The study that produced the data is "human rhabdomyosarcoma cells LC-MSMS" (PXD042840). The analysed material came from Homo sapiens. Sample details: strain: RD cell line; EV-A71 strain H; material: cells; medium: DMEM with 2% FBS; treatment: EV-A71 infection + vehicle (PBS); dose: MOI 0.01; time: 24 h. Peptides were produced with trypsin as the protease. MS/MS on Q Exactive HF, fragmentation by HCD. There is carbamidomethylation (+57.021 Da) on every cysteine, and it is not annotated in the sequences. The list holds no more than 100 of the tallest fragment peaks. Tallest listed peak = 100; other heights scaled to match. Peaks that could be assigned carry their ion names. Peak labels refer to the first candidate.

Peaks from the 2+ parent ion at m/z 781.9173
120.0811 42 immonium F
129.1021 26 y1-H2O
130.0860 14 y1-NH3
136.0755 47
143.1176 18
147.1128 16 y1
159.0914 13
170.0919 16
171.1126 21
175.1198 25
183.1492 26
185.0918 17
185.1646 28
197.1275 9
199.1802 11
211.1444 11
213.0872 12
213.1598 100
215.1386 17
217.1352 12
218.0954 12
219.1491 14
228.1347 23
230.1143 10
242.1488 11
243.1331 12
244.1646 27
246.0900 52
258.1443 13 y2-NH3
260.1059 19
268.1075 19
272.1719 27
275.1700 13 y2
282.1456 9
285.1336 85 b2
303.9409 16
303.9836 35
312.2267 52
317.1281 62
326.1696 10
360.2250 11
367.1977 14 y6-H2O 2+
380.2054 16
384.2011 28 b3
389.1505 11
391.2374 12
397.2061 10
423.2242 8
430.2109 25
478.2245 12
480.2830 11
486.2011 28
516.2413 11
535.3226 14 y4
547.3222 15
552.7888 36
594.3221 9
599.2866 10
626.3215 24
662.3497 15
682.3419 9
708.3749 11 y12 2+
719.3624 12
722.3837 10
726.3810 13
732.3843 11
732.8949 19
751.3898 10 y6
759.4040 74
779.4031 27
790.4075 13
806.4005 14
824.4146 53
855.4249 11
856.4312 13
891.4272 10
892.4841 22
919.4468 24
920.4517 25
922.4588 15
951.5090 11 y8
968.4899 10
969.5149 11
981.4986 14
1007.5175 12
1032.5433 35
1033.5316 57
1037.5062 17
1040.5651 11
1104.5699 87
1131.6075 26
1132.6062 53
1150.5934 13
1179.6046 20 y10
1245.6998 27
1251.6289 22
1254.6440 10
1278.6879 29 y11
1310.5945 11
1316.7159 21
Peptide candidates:
1) FHVDISLTDFIQK | 90%
Mods: none
Calculated mass: 1561.8140 Da
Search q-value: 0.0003
Protein: Lysine--tRNA ligase (KARS1, Q15046)
Taxon: Homo sapiens
Residues the ladder does not order: D4-I5, S6-L7, T8-D9, F10-I11